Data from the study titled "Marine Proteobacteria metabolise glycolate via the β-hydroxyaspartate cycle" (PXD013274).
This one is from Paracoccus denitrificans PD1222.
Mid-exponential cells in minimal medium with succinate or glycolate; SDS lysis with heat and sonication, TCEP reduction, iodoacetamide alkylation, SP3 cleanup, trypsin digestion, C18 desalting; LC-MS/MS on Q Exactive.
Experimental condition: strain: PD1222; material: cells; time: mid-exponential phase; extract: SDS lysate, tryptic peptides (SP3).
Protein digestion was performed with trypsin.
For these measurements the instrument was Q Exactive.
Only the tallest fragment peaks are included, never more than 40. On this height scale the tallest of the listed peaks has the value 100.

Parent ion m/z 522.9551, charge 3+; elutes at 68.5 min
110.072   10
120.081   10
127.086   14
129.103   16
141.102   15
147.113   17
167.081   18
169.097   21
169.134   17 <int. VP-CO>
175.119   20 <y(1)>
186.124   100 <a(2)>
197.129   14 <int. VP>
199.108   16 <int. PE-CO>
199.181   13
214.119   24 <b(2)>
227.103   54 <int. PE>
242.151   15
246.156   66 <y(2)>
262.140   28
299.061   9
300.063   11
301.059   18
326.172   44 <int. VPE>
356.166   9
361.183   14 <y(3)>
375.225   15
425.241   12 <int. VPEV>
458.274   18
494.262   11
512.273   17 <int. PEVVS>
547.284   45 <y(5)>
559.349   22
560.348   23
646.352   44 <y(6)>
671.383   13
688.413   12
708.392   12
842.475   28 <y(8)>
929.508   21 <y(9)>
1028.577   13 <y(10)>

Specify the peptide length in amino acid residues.
It contains 15 residues.

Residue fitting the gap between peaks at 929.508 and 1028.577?
The distance between the peaks is 99.069, which fits the residue mass of valine (V), 99.068.

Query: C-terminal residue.
Arginine, i.e. R.

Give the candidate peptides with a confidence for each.
1. NVPEVVSPVVSVDAR, confident, 99%

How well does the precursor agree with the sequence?
The computed m/z is 522.9544; the error is therefore +1.4 ppm.